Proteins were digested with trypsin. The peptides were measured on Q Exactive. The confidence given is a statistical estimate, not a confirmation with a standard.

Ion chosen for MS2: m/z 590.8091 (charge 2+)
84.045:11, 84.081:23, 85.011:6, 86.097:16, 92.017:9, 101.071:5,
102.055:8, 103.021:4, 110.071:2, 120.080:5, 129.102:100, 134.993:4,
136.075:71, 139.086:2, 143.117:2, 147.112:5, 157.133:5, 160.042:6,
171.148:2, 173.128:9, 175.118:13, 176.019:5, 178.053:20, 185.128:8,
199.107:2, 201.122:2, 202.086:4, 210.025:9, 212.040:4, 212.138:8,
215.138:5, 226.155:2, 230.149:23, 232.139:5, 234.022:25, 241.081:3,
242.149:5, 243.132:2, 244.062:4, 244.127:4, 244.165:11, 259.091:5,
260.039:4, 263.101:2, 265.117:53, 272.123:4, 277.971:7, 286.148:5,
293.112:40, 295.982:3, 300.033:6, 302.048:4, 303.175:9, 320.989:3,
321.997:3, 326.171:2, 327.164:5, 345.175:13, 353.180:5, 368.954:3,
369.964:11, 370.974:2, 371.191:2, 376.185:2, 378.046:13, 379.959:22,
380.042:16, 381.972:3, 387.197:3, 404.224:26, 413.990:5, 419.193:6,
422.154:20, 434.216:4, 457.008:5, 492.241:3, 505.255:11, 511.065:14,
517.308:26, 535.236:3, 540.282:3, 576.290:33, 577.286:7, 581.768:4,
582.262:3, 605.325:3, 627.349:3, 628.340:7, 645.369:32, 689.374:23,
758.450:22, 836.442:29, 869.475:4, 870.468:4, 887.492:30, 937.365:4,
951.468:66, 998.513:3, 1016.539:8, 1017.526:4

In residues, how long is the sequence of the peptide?
Residues: 10.

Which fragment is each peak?
ion	m/z
y8	951.468
y5	576.290
y7	836.442
y6	689.374
immonium K-NH3	84.081
b2	230.149
immonium L/I	86.097
b3	345.175
y1	175.118
y4	505.255
immonium Q-NH3	84.045
y2	303.175
b2-H2O	212.138
b3-H2O	327.164
immonium F	120.080
immonium Q	101.071
y2-NH3	286.148
y3	434.216
y9 2+	540.282
b4	492.241
b5	605.325
int(DFL)	376.185

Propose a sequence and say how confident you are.
TKDFLAAMQR (99%)

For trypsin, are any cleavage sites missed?
The count is 1, after K2.

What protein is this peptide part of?
Large ribosomal subunit protein uL4c (RPL4, O50061), residues 189 to 198 (other genes whose proteins hold it: 2).

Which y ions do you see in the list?
y1, y2, y3, y4, y5, y6, y7, y8 and y9.

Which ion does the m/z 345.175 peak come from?
m/z 345.175 corresponds to b3, i.e. the first 3 residues (TKD), charge 1+.